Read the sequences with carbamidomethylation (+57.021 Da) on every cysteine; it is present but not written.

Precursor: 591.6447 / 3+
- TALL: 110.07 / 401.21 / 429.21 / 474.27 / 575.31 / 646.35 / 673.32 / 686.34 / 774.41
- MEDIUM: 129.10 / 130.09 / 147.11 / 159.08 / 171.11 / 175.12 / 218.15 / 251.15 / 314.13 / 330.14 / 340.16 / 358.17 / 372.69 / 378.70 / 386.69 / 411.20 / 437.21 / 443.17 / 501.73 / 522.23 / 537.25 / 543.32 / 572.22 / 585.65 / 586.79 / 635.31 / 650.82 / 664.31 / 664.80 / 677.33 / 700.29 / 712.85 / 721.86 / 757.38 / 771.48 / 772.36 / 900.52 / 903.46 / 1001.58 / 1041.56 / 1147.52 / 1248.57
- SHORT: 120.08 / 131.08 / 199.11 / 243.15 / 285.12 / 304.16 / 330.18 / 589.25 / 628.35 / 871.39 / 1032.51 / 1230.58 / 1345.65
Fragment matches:
686.34: b12++
110.07: immonium H
522.23: b4+
537.25: b9++
585.65: parent-H2O+++
129.10: y1-H2O+
721.86: b13++
650.82: b11++
635.31: b5+
147.11: y1+
386.69: b6++
1001.58: y10+
501.73: b8++
900.52: y9+
218.15: y2+
586.79: b10++
437.21: b7++
772.36: b6+
771.48: y8+
677.33: b12-H2O++
130.09: y1-NH3+
712.85: b13-H2O++
Call: YRSDIHTEAVQAALAK, 0.99
Chemical formula: C77H125N23O25 | Precursor mass error: -5.3 ppm | Intensity explained: 36% | Cleavages seen: 12 of 15 | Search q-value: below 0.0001 | Observed mass: 1771.912 Da | Residues the ladder does not order: Y1-D4

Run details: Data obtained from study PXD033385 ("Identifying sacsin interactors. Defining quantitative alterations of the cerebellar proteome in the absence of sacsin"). Species in the dataset: Homo sapiens and Mus musculus. Recorded for this sample: strain: C57BL/6; material: cerebellum; genotype: wild type; extract: whole tissue lysate (8 M urea); method: Orbitrap Exploris 480. Protein digestion was performed with trypsin. Peptides were fragmented with HCD.